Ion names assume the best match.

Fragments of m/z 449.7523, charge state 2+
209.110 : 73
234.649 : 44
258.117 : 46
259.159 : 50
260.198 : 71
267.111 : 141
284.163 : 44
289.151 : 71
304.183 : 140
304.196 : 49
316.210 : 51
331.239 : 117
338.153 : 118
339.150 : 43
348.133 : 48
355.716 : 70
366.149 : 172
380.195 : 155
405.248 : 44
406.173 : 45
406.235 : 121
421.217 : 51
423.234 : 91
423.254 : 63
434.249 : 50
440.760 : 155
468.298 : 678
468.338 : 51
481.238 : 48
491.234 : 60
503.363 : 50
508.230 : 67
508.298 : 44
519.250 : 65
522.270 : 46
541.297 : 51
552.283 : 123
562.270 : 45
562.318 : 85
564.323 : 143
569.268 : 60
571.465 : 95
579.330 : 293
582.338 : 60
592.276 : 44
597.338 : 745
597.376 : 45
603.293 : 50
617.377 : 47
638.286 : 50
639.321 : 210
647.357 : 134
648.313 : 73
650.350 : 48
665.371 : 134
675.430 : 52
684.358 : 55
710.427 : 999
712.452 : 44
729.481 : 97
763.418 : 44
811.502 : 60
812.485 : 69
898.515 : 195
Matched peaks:
234.649 y4++
260.198 y2
267.111 internal-EH
284.163 b3-H2O
331.239 y3
355.716 y6++
380.195 internal-LEH
406.235 y7++
440.760 p-H2O++
468.298 y4
579.330 y5-H2O
597.338 y5
639.321 b6
710.427 y6
Top hit: STLEHALK, 99%
Modifications: none
Formula: C39H67N11O13
Matched intensity: 52%
Bonds covered: 6 of 7
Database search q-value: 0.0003
Protein: Outer envelope pore protein 16-1, chloroplastic (OEP161, Q9ZV24)
Protein's organism: Arabidopsis thaliana
Observed mass: 897.490 Da

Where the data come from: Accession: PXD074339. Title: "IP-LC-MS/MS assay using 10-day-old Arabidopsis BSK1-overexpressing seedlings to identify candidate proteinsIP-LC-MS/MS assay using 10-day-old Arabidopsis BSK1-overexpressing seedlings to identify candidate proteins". Species of origin: Arabidopsis thaliana. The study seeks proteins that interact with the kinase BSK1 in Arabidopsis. Proteolytic enzyme: trypsin. Instrument: timsTOF Pro, CID.